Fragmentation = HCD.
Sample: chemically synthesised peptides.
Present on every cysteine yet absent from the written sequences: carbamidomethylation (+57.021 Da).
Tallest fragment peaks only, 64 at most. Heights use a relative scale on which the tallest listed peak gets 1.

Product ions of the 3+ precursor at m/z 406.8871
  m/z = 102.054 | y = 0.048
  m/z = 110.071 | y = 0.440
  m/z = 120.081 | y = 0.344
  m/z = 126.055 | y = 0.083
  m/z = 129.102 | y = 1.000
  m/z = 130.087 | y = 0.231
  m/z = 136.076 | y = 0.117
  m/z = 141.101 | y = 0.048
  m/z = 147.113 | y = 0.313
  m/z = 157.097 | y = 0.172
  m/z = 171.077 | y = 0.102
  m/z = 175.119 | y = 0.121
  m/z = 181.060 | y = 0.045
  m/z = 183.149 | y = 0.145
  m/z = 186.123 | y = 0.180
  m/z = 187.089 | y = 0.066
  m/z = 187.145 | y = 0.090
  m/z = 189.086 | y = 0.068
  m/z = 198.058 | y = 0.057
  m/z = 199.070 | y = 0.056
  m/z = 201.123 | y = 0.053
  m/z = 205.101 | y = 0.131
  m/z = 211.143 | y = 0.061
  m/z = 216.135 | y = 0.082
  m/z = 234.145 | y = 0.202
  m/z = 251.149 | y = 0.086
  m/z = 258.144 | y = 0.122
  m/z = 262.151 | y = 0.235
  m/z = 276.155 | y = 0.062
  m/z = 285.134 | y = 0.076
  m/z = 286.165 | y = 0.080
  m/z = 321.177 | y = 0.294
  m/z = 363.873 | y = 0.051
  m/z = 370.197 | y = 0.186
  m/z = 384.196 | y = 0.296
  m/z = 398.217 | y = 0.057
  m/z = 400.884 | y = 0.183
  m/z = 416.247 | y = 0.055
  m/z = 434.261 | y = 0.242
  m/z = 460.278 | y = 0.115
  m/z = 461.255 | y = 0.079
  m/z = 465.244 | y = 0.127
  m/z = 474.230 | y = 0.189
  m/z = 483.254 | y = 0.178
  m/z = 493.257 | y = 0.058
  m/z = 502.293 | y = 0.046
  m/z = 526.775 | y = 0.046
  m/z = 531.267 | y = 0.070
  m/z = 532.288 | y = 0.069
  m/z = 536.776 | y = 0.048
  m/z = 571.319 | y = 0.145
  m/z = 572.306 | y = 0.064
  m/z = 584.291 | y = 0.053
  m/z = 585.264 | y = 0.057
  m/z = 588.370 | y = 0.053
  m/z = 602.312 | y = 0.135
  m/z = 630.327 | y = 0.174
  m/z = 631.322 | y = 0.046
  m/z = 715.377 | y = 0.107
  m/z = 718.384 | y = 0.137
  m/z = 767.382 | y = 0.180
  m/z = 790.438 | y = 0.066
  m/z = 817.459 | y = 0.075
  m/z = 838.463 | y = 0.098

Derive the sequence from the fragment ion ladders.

With m/z 406.8871 and charge 3+, the precursor has a neutral mass of 1217.639 Da.

Here is the y series, read from the C-terminus and starting from water plus a proton (19.018):
y1 147.113: +128.095 = K
y2 234.145: +87.032 = S
y3 321.177: +87.032 = S
y4 434.261: +113.084 = L/I
y5 571.319: +137.058 = H
y6 718.384: +147.065 = F
y7 817.459: +99.075 = V
Final y -> MH+: 401.19 = a gap of unknown composition

Reading, N- to C-terminus: {401.19}VFHLSSK (unresolved stretches are given as masses). Read L as L or I.

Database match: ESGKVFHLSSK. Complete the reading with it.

401.19 = ESGK (calculated 401.191)
The whole peptide comes to 1217.640 Da, against 1217.639 measured.

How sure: 0.99
Assigned peaks: {"y1+": 147.113, "y2+": 234.145, "y3+": 321.177, "y4+": 434.261, "y5+": 571.319, "y5++": 286.165, "y6+": 718.384, "y7+": 817.459, "y10+++": 363.873, "b9++": 493.257, "b10++": 536.776, "y1-H2O+": 129.102, "y1-NH3+": 130.087, "y2-H2O+": 216.135, "y4-H2O+": 416.247, "b2-H2O+": 199.070, "b5-H2O+": 483.254, "b6-H2O+": 630.327, "b7-H2O+": 767.382, "b7-H2O++": 384.196, "a1+": 102.054, "a2+": 189.086, "prec-H2O+++": 400.884, "internal GK": 186.123, "internal LS": 201.123, "internal HL": 251.149, "internal FH": 285.134, "internal FHL": 398.217, "Imm-H": 110.071, "Imm-F": 120.081}